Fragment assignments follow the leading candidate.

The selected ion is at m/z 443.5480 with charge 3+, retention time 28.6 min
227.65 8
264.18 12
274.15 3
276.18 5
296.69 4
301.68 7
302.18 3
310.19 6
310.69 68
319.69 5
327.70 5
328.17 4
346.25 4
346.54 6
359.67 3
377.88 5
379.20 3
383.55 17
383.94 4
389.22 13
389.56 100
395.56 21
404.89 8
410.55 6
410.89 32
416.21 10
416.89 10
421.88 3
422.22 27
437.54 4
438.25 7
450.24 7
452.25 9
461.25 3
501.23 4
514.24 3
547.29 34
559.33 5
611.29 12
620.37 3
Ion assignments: y4 = 514.24; y5 +P = 611.29; b3 2+ +ER[Label:13C(6)]R[Label:13C(6)] = 227.65; b4 2+ +P = 276.18; b5 2+ +S[Phospho] = 359.67; b8 2+ +PGE = 501.23; y4-CH4SO = 450.24; y5-CH4SO = 547.29; b5-H3PO4 = 620.37; b5-H3PO4 2+ = 310.69; b8-H3PO4 2+ = 452.25; a2 = 264.18; parent-H3PO4 3+ = 410.89; parent-CH4SO 3+ = 422.22; parent-H2O 3+ = 437.54
Candidate: ER[Label:13C(6)]R[Label:13C(6)]PS[Phospho]PGEM[Oxidation]R[Label:13C(6)] [99%]
Molecular formula: C30[13C]18H84N19O20PS
Calculated mass: 1327.6202 Da
Share of listed intensity explained: 47%
Backbone bonds with an ion: 5 of 9
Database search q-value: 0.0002
Protein: Phostensin (PPP1R18, Q6NYC8)
Location: 121-130
Measured neutral mass: 1327.622 Da
Order taken from the database: E1-R3, G7-E8, M9-R10

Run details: The sample was obtained from Homo sapiens. Recorded for this sample: strain: Jurkat (CD22BBz CAR clone) co-incubated with NALM6; material: cells; time: 15 min co-incubation; extract: phosphopeptides (TiO2 and Fe-NTA enrichment); fraction: high pH fraction 11. The peptides result from digestion with trypsin. For these measurements the instrument was Q Exactive HF-X and fragmentation was done by HCD.